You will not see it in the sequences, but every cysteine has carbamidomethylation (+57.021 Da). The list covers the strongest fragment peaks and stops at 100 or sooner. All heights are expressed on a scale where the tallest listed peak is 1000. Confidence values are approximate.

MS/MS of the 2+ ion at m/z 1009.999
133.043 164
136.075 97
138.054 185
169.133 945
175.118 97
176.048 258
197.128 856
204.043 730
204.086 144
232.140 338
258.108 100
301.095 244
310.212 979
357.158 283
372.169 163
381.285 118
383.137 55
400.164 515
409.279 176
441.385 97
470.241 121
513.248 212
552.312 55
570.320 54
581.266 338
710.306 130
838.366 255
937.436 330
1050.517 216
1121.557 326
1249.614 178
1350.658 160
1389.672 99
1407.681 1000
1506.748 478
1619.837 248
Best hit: (+43.01)-CPVLVGTQALVQEGYEGR (fairly confident)
Modifications: carbamylation on the N-terminus
Calculated mass: 2017.9891 Da
Taxon: Rattus norvegicus
Observed mass: 2017.983 Da
Order not shown by the fragments: G14-E16
Peak annotations:
y1 +R 175.118
y2 +G 232.140
y5 +GYE 581.266
y6 +E 710.306
y7 +Q 838.366
y8 +V 937.436
y9 +L 1050.517
y10 +A 1121.557
y11 +Q 1249.614
y12 +T 1350.658
y13 +G 1407.681
y14 +V 1506.748
y15 +L 1619.837
b1 +(+43.01)-C 204.043
b2 +P 301.095
b3 +V 400.164
b4 +L 513.248
y13-H2O 1389.672
a1 176.048
a3 372.169
int(PV-CO) 169.133
int(PV) 197.128
int(QE) 258.108
int(PVL) 310.212
int(PVLV) 409.279
immonium C(cam) 133.043
immonium Y 136.075

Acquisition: Sample from Rattus norvegicus. Sample details: method: nanoLC-MS/MS, data-dependent acquisition, label-free. Enzyme: trypsin.